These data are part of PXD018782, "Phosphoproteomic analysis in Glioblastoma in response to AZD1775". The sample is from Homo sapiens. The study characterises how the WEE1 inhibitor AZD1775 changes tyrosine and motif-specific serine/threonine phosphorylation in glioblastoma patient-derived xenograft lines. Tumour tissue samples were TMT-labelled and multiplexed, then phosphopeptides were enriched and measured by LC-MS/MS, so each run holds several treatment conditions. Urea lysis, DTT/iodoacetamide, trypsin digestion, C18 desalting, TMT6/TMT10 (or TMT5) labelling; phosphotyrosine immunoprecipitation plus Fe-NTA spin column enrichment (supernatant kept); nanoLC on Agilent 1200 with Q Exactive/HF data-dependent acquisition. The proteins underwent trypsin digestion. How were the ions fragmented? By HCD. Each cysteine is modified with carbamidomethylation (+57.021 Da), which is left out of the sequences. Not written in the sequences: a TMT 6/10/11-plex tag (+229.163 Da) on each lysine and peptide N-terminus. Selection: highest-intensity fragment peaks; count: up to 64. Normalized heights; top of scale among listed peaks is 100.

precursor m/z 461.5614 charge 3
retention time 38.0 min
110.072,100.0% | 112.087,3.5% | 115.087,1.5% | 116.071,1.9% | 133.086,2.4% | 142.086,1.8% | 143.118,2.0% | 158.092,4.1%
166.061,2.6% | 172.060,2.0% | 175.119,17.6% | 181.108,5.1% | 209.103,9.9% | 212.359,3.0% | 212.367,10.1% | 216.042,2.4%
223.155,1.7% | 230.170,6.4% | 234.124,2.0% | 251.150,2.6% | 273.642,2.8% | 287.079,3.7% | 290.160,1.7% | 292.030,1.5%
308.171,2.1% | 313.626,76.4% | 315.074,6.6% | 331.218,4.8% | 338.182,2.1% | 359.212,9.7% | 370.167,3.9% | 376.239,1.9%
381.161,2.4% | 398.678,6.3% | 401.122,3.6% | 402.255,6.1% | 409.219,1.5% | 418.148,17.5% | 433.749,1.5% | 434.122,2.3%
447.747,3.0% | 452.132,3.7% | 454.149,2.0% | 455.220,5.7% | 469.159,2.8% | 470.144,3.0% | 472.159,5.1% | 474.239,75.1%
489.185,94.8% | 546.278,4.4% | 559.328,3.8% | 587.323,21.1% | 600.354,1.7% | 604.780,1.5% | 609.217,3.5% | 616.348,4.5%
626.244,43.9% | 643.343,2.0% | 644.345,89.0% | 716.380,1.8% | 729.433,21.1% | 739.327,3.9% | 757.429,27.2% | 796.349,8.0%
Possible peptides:
- EDLGLHAY[Phospho]R (prob. 99%)
Calculated mass: 1381.6594 Da; Mass error: +2.1 ppm; Matched intensity: 91%; Backbone bonds with an ion: 8 of 8; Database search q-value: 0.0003; From protein: Protein sprouty homolog 2 (SPRY2, O43597); Protein positions: 169-177; Taxon: Homo sapiens
Peaks accounted for:
110.072,100.0% [immonium H] | 112.087,3.5% [immonium R-NH3] | 115.087,1.5% [unknown] | 116.071,1.9% [unknown] | 133.086,2.4% [unknown] | 142.086,1.8% [unknown] | 143.118,2.0% [unknown] | 158.092,4.1% [y1-NH3]
166.061,2.6% [unknown] | 172.060,2.0% [unknown] | 175.119,17.6% [y1] | 181.108,5.1% [int(HA-CO)] | 209.103,9.9% [int(HA)] | 212.359,3.0% [unknown] | 212.367,10.1% [unknown] | 216.042,2.4% [immonium Y(ph)]
223.155,1.7% [int(LH-CO)] | 230.170,6.4% [cleaved tag] | 234.124,2.0% [unknown] | 251.150,2.6% [int(LH)] | 273.642,2.8% [unknown] | 287.079,3.7% [int(AY[Phospho]-CO)] | 290.160,1.7% [unknown] | 292.030,1.5% [unknown]
308.171,2.1% [int(GLH)] | 313.626,76.4% [y4^2+] | 315.074,6.6% [int(AY[Phospho])] | 331.218,4.8% [a1] | 338.182,2.1% [unknown] | 359.212,9.7% [b1] | 370.167,3.9% [y5^2+] | 376.239,1.9% [unknown]
381.161,2.4% [unknown] | 398.678,6.3% [y6^2+] | 401.122,3.6% [y2-NH3] | 402.255,6.1% [unknown] | 409.219,1.5% [unknown] | 418.148,17.5% [y2] | 433.749,1.5% [unknown] | 434.122,2.3% [unknown]
447.747,3.0% [b6^2+] | 452.132,3.7% [int(HAY[Phospho])] | 454.149,2.0% [unknown] | 455.220,5.7% [y7^2+] | 469.159,2.8% [unknown] | 470.144,3.0% [unknown] | 472.159,5.1% [y3-NH3] | 474.239,75.1% [b2]
489.185,94.8% [y3] | 546.278,4.4% [unknown] | 559.328,3.8% [a3] | 587.323,21.1% [b3] | 600.354,1.7% [unknown] | 604.780,1.5% [b8^2+] | 609.217,3.5% [y4-NH3] | 616.348,4.5% [a4]
626.244,43.9% [y4] | 643.343,2.0% [unknown] | 644.345,89.0% [b4] | 716.380,1.8% [unknown] | 729.433,21.1% [a5] | 739.327,3.9% [y5] | 757.429,27.2% [b5] | 796.349,8.0% [y6]